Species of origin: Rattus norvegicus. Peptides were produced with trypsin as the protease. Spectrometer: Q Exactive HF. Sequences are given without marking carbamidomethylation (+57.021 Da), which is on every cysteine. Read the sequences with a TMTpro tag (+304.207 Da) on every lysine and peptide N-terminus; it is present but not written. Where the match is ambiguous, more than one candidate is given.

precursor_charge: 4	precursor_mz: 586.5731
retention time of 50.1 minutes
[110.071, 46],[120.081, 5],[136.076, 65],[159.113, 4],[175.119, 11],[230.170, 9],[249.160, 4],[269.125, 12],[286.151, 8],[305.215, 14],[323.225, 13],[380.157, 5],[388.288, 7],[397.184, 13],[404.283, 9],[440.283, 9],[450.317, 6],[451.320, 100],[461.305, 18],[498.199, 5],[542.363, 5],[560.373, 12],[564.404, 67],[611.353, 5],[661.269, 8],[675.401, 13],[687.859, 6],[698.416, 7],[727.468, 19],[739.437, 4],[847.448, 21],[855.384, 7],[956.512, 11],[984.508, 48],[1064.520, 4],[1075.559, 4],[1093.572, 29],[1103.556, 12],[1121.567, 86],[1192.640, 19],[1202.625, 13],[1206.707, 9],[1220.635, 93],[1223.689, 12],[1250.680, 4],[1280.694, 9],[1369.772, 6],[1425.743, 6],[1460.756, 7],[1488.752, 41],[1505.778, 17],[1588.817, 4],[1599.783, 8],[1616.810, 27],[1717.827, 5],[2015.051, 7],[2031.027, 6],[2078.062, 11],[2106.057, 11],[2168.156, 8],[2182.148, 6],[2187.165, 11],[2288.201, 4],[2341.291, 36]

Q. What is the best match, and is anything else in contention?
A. VGVN(+0.98)GDHHVPGNQYLK (confidence 99%)

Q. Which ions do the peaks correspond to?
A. y1 +K (451.320), y2 +L (564.404), y3 +Y (727.468), b1 +V (404.283), b2 +G (461.305), b3 +V (560.373), b4 +N(+0.98) (675.401), b6 +GD (847.448), b7 +H (984.508), b8 +H (1121.567), b9 +V (1220.635), b11++ +PG (687.859), b12 +N (1488.752), b13 +Q (1616.810), b3-H2O (542.363), b8-H2O (1103.556), b9-H2O (1202.625), b13-NH3 (1599.783), a7 (956.512), a8 (1093.572), a9 (1192.640), a12 (1460.756), a13 (1588.817), int PGN (269.125), int PGNQ (397.184), imm(H) (110.071), imm(Y) (136.076), whole tag (305.215)